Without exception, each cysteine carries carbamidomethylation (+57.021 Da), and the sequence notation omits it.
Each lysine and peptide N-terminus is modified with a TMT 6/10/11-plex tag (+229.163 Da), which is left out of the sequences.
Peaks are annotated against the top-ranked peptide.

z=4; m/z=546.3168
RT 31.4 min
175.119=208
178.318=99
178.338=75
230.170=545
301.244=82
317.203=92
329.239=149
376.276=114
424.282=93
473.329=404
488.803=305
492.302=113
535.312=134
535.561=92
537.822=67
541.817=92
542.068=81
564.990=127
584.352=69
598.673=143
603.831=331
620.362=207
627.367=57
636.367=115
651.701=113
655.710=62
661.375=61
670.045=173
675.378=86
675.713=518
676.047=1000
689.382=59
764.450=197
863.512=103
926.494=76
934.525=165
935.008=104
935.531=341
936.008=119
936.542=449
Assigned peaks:
y1	175.119
y5++	424.282
y6++	488.803
y11++	689.382
b1	317.203
b8++	603.831
b10+++	564.990
b11+++	598.673
b12+++	636.367
b13+++	670.045
p-H2O++++	541.817
whole tag	230.170
p-H2O++++ isotope	542.068
Matches:
* SMKGAGTDEKTLTR, probability 99%
Mods: only the fixed ones; Error: -0.7 ppm; Bonds covered: 8 of 13; From protein: Annexin A6 (ANXA6, P08133); Position in protein: 611-624; Organism: Homo sapiens

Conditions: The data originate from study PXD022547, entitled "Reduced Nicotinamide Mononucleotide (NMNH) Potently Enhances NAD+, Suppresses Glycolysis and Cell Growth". The biological source of the sample is Homo sapiens. Sample details: material: cultured cells. Digestion: trypsin. Instrument: Orbitrap Fusion Lumos; fragmentation: HCD.